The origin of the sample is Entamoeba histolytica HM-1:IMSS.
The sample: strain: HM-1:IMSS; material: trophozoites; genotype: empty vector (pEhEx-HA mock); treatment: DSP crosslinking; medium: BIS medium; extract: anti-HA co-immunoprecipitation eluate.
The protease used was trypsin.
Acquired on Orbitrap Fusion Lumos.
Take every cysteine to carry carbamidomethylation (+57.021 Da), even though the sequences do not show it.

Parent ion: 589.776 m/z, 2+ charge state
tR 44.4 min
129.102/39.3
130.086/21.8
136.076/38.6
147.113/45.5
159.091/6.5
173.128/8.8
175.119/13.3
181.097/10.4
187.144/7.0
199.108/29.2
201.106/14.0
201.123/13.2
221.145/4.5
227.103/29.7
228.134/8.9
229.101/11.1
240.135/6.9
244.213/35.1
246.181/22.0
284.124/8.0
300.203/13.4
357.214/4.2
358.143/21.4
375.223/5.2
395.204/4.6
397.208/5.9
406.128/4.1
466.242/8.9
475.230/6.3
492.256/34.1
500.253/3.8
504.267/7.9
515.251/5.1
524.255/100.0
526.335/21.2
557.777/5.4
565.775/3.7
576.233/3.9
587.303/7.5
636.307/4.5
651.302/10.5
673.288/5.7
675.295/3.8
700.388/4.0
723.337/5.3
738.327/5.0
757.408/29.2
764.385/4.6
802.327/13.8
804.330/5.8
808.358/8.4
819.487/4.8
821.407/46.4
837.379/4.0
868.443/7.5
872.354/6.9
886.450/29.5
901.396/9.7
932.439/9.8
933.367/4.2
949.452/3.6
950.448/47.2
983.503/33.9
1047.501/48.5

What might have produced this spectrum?
MPEGLM[+15.9949]EEVK
Confidence in the match: 0.99

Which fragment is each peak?
147.11 y1
246.18 y2
375.22 y3
504.27 y4
651.30 y5
764.39 y6
821.41 y7
950.45 y8
1047.50 y9
524.26 y9^2+
229.10 b2
358.14 b3
804.33 b7
933.37 b8
129.10 y1-H2O
130.09 y1-NH3
357.21 y3-H2O
587.30 y5-CH4SO
700.39 y6-CH4SO
757.41 y7-CH4SO
886.45 y8-CH4SO
932.44 y8-H2O
983.50 y9-CH4SO
492.26 y9-CH4SO^2+
515.25 y9-H2O^2+
201.11 a2
557.78 parent-CH4SO^2+
199.11 PE-CO internal
227.10 PE internal
284.12 PEG internal
397.21 PEGL internal
406.13 M[+15.9949]EE internal
673.29 PEGLM[+15.9949]E internal

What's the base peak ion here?
Ion y9^2+ is the peak at m/z 524.255: the last 9 residues (PEGLMEEVK), charge 2+.

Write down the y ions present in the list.
y1, y2, y3, y4, y5, y6, y7, y8 and y9.

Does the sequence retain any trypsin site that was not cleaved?
No, none.

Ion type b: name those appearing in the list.
b2, b3, b7 and b8.